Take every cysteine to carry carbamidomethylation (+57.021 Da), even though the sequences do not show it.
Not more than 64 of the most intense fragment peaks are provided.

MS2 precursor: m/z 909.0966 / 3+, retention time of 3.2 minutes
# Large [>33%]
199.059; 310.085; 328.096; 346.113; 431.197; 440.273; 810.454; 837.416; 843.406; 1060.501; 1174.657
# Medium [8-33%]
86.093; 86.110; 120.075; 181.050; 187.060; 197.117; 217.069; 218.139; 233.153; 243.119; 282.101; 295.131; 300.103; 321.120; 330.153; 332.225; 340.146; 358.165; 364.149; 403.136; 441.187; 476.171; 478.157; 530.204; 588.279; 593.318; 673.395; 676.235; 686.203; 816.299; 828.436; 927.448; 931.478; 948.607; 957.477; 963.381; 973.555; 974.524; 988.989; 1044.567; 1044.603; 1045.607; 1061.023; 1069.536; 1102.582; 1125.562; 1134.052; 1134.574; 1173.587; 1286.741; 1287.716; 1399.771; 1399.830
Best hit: ESEIFGSNSMN[Deamidated]ELLEAYHTQILAK
Confidence: 25%
Could also be: ESEIFGSN[Deamidated]SMNELLEAYHTQILAK (confidence 15%); another sequence or form (confidence 60%)
The peaks do not settle the modification site.
Neutral mass: 2724.268 Da
Marked peaks for the first candidate: 86.093 = Imm-L/I, 441.187 = b4-H2O, 931.478 = y16(2+), 973.555 = y8, 1044.567 = y9, 1060.501 = y19(2+), 1125.562 = y20-NH3(2+), 1134.052 = y20(2+), 1399.771 = y12

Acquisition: Recorded for this sample: organism: Helicobacter pylori. Cleavage enzyme: trypsin.